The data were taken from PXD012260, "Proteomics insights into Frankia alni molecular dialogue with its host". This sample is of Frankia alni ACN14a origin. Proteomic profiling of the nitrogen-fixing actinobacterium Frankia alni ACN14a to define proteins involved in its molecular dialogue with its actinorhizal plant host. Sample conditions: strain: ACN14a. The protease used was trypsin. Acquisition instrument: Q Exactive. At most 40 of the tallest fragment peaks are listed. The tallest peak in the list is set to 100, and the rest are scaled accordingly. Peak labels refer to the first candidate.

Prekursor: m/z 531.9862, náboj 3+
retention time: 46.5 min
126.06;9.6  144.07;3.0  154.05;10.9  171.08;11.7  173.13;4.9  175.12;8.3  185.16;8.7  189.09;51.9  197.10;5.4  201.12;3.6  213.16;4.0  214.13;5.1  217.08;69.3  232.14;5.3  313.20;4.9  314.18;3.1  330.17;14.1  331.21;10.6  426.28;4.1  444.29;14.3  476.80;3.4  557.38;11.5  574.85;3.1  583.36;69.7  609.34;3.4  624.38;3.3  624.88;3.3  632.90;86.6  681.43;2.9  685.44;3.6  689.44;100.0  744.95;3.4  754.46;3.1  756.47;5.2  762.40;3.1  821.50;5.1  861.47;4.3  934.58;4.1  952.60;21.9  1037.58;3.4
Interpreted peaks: 175.12 y1, 185.16 internal-LV-CO, 189.09 a2, 213.16 internal-LV, 214.13 y2-H2O, 217.08 b2, 232.14 y2, 313.20 y3-H2O, 314.18 y3-NH3, 330.17 b3, 331.21 y3, 426.28 y4-H2O, 444.29 y4, 476.80 y9++, 557.38 y5, 574.85 y11-NH3++, 583.36 y11++, 624.38 y12-NH3++, 624.88 y12-NH3++ iso1, 632.90 y12++, 685.44 y6, 689.44 y13++, 744.95 y14-H2O++, 756.47 y7, 952.60 y9, 1037.58 b10
Ranking:
* SELVGRPVAQLLVGR: confident
Mods: none
Calculated monoisotopic mass: 1592.9362 Da
Precursor mass error: +0.3 ppm
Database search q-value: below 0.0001
Protein's organism: Frankia alni